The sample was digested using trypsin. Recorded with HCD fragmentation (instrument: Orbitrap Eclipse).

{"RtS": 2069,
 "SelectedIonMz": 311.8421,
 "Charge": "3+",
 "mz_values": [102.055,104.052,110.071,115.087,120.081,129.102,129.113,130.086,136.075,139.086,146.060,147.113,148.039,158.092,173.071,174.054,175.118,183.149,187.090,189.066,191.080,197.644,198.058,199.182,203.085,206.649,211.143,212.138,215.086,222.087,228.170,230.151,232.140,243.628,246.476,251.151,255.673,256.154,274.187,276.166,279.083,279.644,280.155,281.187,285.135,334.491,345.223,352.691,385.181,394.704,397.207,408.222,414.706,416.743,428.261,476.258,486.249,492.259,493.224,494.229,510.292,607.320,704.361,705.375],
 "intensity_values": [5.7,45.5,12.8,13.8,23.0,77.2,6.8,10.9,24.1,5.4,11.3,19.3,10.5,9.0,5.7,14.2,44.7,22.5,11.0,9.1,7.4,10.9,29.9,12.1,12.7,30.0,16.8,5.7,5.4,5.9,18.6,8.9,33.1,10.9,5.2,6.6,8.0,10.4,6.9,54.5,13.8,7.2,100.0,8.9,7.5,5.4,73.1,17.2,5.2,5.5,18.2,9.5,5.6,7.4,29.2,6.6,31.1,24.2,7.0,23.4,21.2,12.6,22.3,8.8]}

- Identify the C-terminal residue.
  Arginine, i.e. R.

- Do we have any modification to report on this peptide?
  Yes. Modification entry: dioxidation on W5.

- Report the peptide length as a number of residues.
  It has 7 residues.

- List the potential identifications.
  TKPIW(diox)TR - 0.90

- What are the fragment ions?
  129.113 (imm(R)), 158.092 (y1-NH3), 175.118 (y1), 212.138 (b2-H2O), 230.151 (b2), 276.166 (y2), 352.691 (y5²⁺), 408.222 (y6-NH3²⁺), 416.743 (y6²⁺), 494.229 (y3), 607.320 (y4), 704.361 (y5)

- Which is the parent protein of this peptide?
  Heat shock protein HSP 90-alpha (HSP90AA1, P46633), residues 294 to 300; number of other genes with the same peptide: 9.

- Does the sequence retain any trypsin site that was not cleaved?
  No.

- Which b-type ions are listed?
  b2.

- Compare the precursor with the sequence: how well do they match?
  The calculated m/z is 311.8433, so the error is -3.7 ppm.